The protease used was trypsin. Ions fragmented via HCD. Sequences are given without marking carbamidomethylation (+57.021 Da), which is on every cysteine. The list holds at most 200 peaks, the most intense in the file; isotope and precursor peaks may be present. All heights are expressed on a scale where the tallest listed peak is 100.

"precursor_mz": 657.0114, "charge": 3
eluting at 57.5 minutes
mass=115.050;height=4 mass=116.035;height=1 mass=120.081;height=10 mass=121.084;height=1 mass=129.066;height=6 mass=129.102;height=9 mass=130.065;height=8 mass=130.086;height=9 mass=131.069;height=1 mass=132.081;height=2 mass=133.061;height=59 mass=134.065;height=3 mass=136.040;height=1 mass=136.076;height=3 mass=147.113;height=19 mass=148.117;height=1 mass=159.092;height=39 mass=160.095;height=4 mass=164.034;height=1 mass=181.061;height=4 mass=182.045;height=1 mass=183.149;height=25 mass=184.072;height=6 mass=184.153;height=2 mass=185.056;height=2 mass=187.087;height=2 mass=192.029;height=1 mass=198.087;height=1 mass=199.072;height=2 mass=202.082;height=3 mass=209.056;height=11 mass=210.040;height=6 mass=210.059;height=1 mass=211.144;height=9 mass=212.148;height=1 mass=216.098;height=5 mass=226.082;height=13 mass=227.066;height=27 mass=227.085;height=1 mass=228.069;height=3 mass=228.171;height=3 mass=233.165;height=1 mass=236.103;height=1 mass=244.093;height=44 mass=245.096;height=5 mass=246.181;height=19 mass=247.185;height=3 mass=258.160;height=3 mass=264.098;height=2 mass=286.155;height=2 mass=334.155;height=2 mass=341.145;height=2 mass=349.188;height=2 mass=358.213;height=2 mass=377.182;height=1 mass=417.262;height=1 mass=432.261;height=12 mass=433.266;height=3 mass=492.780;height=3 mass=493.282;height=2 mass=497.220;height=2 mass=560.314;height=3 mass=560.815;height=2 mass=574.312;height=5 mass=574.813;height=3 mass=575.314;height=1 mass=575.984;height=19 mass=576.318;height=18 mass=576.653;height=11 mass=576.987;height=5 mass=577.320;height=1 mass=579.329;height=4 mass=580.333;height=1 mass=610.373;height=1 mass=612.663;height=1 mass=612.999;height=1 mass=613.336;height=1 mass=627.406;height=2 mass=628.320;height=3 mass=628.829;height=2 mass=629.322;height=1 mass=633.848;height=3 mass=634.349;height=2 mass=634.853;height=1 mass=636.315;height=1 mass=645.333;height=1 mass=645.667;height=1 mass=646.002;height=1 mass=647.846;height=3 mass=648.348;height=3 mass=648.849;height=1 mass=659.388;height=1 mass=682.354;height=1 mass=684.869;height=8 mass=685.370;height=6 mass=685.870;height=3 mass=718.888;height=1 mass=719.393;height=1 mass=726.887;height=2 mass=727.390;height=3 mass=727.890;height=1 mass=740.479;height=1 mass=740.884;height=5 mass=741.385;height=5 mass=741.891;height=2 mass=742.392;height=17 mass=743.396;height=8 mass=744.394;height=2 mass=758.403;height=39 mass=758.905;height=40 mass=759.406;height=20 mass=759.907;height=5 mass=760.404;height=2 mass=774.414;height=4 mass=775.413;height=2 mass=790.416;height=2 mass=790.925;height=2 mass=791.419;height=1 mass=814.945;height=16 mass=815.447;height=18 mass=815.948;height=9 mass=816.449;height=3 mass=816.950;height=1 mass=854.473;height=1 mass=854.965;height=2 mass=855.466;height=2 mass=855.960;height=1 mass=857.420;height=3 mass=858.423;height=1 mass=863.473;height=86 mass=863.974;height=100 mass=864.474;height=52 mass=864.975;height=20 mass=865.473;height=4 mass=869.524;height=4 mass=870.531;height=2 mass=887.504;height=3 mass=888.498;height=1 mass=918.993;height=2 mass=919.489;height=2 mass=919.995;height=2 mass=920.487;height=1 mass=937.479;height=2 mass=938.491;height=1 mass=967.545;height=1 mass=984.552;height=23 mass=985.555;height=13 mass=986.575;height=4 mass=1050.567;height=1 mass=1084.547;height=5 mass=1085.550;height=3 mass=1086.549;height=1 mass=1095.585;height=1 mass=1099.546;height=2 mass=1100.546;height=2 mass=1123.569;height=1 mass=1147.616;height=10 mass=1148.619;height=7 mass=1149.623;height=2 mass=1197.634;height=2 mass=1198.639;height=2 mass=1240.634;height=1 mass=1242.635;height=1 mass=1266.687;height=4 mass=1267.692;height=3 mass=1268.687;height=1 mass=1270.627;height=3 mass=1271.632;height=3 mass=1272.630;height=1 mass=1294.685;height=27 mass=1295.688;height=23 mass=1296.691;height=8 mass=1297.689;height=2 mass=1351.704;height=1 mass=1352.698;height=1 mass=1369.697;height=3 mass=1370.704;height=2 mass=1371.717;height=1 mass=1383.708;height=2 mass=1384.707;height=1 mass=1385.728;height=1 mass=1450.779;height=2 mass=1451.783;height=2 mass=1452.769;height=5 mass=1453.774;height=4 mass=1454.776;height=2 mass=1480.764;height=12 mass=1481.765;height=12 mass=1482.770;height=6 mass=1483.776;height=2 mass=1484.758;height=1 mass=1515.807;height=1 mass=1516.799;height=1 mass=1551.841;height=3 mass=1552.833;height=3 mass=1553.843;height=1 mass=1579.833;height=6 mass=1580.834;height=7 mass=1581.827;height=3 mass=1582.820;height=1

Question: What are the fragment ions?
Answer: y1 +K (147.113); y2 +V (246.181); y3 +W (432.261); y4 +F (579.329); y5 +Y (742.392); y6 +D (857.420); y8 +LE (1099.546); y10^2 +LR (684.869); y11 +F (1515.807); y11^2 (758.403); y12^2 +I (814.945); y13^2 +P (863.473); y13^3 (575.984); b2 +DQ (244.093); b3 +P (341.145); y1-H2O (129.102); y1-NH3 (130.086); y2-H2O (228.171); y10-NH3 (1351.704); y13-H2O^2 (854.473); y13-NH3^2 (854.965); y14-NH3^2 (918.993); b2-H2O (226.082); b2-NH3 (227.066); b9-NH3 (1095.585); a2 (216.098); internal PI-CO (183.149); internal PI (211.144); internal WV-CO (258.160); internal WV (286.155); internal FW (334.155); internal PIF (358.213); internal FLR (417.262); internal YFW (497.220); internal PIFLRL (740.479); Imm-F (120.081); Imm-Y (136.076); Imm-W (159.092); Imm-F 13C (121.084); y1 13C (148.117); Imm-W 13C (160.095); internal PI-CO 13C (184.153); internal PI 13C (212.148); b2-H2O 13C (227.085); b2-NH3 13C (228.069); b2 13C (245.096); y2 13C (247.185); y3 13C (433.266); y13^3 13C (576.318); y13^3 13C2 (576.653); y13^3 13C3 (576.987); y4 13C (580.333); y10^2 13C (685.370); y10^2 13C2 (685.870); y5 13C (743.396); y5 13C2 (744.394); y11^2 13C (758.905); y11^2 13C2 (759.406); y11^2 13C3 (759.907); y12^2 13C (815.447); y12^2 13C2 (815.948); y12^2 13C3 (816.449); y13-NH3^2 13C (855.466); y6 13C (858.423); y13^2 13C (863.974); y13^2 13C2 (864.474); y13^2 13C3 (864.975); y14-NH3^2 13C (919.489); y14-NH3^2 13C2 (919.995); y8 13C (1100.546); y10-NH3 13C (1352.698); y11 13C (1516.799)

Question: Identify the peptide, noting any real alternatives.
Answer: DQPIFLRLEDYFWVK (99%)